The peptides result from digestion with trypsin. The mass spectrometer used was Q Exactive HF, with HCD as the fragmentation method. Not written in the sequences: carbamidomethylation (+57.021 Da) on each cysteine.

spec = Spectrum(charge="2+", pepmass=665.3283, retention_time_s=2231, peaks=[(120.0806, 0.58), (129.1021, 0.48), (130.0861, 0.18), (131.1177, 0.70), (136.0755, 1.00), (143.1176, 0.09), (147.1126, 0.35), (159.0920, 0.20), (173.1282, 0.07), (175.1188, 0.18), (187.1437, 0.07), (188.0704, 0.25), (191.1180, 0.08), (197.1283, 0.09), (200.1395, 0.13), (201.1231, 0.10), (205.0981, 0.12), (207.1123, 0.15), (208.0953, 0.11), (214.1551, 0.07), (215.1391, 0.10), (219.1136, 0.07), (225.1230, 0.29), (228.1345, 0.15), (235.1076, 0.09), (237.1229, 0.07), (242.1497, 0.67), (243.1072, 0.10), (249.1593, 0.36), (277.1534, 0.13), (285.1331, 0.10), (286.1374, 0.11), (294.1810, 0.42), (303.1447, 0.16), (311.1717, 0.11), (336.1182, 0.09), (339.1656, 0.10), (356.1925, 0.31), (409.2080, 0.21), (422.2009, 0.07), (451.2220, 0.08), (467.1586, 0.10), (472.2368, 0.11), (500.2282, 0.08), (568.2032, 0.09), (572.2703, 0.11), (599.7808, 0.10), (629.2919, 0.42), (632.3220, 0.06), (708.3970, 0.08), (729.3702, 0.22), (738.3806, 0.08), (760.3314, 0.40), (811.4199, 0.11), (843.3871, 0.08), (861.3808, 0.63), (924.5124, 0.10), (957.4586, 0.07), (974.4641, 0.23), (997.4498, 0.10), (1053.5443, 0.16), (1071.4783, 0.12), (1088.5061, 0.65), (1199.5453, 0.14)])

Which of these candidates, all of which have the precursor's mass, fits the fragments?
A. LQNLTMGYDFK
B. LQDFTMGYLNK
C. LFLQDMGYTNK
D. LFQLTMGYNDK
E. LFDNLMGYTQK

Answer: A
Matched b and y ions: 11 for A, 3 for B, 1 for C, 1 for D and 1 for E.

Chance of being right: 99%
Ion assignments: 120.0806 imm. F; 129.1021 y1-H2O; 130.0861 y1-NH3; 136.0755 imm. Y; 147.1126 y1; 187.1437 int. LT-CO; 197.1283 int. LT-H2O; 200.1395 int. NL-CO; 214.1551 a2; 215.1391 int. LT; 225.1230 b2-NH3; 228.1345 int. NL; 242.1497 b2; 243.1072 int. QN; 277.1534 y2-NH3; 294.1810 y2; 336.1182 int. GYD; 339.1656 b3-NH3; 356.1925 b3; 409.2080 y3; 467.1586 int. MGYD; 572.2703 y4; 599.7808 y10-H2O++; 629.2919 y5; 760.3314 y6; 861.3808 y7; 974.4641 y8; 1071.4783 y9-NH3; 1088.5061 y9; 1199.5453 y10-NH3